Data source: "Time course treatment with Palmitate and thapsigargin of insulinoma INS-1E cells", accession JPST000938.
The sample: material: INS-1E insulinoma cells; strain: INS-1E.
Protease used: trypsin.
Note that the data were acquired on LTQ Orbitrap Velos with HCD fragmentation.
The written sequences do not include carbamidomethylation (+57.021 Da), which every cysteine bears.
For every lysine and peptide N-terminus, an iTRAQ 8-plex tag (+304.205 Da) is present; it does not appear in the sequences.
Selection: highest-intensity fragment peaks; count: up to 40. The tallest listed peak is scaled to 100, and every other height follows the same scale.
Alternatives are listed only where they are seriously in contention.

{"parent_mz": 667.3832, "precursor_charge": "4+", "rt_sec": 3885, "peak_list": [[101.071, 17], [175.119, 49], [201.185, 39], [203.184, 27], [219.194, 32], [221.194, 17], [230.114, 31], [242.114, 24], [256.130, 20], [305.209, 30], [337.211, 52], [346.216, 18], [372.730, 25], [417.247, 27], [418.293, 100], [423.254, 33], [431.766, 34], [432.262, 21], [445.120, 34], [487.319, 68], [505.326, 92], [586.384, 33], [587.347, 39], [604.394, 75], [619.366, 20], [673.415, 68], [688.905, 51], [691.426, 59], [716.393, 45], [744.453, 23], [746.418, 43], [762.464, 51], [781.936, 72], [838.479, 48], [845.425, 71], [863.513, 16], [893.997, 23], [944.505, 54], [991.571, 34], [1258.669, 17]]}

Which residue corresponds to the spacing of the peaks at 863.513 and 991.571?
gap=128.058; residue=glutamine (Q); residue mass=128.059

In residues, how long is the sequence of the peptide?
Residue count: 19.

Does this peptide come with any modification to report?
Nope.

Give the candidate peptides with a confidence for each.
* LSVSATQLADKVEEAVLER (prob. 99%)

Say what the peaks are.
175.119 -> y(1); 417.247 -> y(3); 587.347 -> y(5); 716.393 -> y(6); 845.425 -> y(7); 944.505 -> y(8); 688.905 -> y(9)(2+); 746.418 -> y(10)(2+); 781.936 -> y(11)(2+); 838.479 -> y(12)(2+); 418.293 -> b(1); 505.326 -> b(2); 604.394 -> b(3); 691.426 -> b(4); 762.464 -> b(5); 863.513 -> b(6); 991.571 -> b(7); 893.997 -> y(13)-17(2+); 487.319 -> b(2)-18; 586.384 -> b(3)-18; 673.415 -> b(4)-18; 744.453 -> b(5)-18; 230.114 -> int. TQ; 619.366 -> int. ADK; 101.071 -> immonium Q; 305.209 -> tag ion

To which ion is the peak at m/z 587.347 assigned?
The peak at m/z 587.347 belongs to y(5), i.e. the last 5 residues (AVLER), charge 1+.

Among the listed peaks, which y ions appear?
y1, y3, y5, y6, y7, y8, y9, y10, y11 and y12.

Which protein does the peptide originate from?
RIKEN cDNA 4933427D14 gene like (4933427D14Rikl, A0ABK0M017, Rattus norvegicus), residues 659 to 677.

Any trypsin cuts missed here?
Total missed: 1 (after K11).